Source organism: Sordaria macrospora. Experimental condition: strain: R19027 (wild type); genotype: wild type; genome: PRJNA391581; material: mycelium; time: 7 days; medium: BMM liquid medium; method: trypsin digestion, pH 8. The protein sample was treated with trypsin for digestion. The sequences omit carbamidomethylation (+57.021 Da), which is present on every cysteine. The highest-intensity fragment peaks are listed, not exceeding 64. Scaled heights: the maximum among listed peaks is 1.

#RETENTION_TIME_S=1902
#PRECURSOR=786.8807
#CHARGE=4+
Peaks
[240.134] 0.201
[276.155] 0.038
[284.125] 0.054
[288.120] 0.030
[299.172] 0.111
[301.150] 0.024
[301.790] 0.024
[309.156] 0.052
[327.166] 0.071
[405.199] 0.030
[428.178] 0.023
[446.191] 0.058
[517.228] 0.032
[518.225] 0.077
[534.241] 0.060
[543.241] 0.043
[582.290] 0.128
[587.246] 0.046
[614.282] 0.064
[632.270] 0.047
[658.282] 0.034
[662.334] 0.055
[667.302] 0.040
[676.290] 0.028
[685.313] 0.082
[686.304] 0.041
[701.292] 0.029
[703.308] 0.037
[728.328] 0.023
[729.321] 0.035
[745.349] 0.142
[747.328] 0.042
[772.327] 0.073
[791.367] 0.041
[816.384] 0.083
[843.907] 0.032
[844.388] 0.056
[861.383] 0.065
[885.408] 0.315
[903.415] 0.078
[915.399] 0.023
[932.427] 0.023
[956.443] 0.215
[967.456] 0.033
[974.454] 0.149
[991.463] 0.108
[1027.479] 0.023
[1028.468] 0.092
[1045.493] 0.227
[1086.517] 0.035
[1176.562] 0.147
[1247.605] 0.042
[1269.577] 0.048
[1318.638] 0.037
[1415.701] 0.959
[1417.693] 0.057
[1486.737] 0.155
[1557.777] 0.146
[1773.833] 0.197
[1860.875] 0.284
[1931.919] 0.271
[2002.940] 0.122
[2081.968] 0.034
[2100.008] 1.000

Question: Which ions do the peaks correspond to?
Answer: y21 (2100.008); y13 (1415.701); b9-H2O (885.408); y18 (1860.875); y19 (1931.919); b11 (1045.493); b10-H2O (956.443); int AAP (240.134); y17 (1773.833); y14 (1486.737); b10 (974.454); y10 (1176.562); y15 (1557.777); b7 (745.349); b6 (582.290); y20 (2002.940); b3 (299.172); y8 (991.463); b11-NH3 (1028.468); b8 (816.384); b9 (903.415); int PDAYA (518.225); int SAAP (327.166); y4 (534.241); y5 (662.334); int PDA (284.125); int PAASSE (543.241); y11 (1247.605); y6 (791.367); y2 (276.155); y12 (1318.638); y21-H2O (2081.968); y16++ (843.907); int SEA (288.120); y3 (405.199); int ASAA (301.150); b7-NH3 (728.328); b11-H2O (1027.479)

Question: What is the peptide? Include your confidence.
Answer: IANPDAYASAAPAASSEAAPAAGKAEEKEEEK (secure)

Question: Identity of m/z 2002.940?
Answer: The signal at m/z 2002.940 is annotated y20: the last 20 residues (AASSEAAPAAGKAEEKEEEK), charge 1+.

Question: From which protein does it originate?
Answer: 60S acidic ribosomal protein P0 (SMACR_00356, A0A8S8ZQ76), residues 267 to 298.